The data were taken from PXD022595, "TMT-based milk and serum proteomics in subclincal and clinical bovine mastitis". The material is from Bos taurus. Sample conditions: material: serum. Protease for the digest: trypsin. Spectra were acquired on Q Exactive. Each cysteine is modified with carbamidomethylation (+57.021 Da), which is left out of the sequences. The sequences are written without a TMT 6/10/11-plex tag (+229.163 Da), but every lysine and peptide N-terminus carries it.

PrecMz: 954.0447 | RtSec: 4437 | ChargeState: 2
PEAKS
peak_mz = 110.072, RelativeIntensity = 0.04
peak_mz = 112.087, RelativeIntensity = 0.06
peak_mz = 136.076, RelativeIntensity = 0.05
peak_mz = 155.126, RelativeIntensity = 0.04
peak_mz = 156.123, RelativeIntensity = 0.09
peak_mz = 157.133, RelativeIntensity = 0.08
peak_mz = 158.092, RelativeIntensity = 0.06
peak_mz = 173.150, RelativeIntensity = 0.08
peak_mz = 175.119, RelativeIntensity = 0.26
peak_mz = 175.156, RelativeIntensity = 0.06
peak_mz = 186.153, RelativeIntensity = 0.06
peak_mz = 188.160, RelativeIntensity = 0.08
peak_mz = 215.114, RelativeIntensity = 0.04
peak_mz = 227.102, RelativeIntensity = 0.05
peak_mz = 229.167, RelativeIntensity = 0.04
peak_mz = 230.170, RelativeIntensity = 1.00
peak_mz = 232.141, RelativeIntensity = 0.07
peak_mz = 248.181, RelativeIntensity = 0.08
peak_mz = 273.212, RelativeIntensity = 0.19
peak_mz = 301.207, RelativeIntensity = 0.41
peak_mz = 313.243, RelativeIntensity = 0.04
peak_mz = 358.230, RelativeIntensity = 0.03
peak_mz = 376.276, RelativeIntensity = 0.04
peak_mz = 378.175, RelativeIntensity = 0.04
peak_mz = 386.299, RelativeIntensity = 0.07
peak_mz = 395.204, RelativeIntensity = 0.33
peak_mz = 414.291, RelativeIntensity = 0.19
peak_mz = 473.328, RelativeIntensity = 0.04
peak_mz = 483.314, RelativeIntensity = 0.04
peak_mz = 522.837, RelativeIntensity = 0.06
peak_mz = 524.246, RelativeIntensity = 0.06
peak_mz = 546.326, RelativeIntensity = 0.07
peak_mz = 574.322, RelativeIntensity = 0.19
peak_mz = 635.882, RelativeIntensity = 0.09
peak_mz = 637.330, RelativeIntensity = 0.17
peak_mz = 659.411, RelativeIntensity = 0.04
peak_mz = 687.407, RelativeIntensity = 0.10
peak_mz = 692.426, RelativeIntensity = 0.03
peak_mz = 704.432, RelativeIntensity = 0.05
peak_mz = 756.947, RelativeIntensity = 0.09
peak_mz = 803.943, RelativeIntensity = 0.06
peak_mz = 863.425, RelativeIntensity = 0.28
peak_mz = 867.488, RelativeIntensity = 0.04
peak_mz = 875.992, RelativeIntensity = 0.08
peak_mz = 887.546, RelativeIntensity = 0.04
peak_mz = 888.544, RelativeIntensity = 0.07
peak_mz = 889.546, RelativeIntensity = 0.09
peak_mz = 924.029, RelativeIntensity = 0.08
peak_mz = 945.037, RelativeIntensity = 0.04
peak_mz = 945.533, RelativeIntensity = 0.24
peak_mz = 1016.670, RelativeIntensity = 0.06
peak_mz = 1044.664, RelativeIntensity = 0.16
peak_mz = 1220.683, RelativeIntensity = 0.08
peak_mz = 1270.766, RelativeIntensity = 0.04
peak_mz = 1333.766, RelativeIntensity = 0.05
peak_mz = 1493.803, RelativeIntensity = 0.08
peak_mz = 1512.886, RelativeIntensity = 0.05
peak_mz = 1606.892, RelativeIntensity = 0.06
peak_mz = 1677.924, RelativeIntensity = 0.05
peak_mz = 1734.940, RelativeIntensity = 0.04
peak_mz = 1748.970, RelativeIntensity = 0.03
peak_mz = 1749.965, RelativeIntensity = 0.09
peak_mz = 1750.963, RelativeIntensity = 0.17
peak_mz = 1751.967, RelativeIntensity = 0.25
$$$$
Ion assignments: 112.087 [immonium R-NH3]; 136.076 [immonium Y]; 158.092 [y(1)-NH3+]; 175.119 [y(1)+]; 215.114 [y(2)-NH3+]; 227.102 [int PE]; 230.170 [whole tag]; 232.141 [y(2)+]; 273.212 [a(1)+]; 301.207 [b(1)+]; 378.175 [y(3)-NH3+]; 386.299 [a(2)+]; 395.204 [y(3)+]; 414.291 [b(2)+]; 524.246 [y(4)+]; 546.326 [a(3)+]; 574.322 [b(3)+]; 635.882 [b(7)++]; 637.330 [y(5)+]; 659.411 [a(4)+]; 687.407 [b(4)+]; 692.426 [b(8)++]; 756.947 [b(9)++]; 803.943 [y(11)++]; 863.425 [y(7)+]; 945.037 [p-H2O++]; 945.533 [p-NH3++]; 1016.670 [a(5)+]; 1044.664 [b(5)+]; 1220.683 [y(8)+]; 1270.766 [b(7)+]; 1333.766 [y(9)+]; 1493.803 [y(10)+]; 1512.886 [b(9)+]; 1606.892 [y(11)+]
First choice: ALCLKPEIEYGR, probability 0.99
Modifications: only the fixed ones; Chemical formula: C80[13C]8H145N19[15N]2O23S; Calculated monoisotopic mass: 1906.0752 Da; Bonds covered: 10 of 11; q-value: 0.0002; Precursor neutral mass: 1906.075 Da; Order taken from the database: P6-E7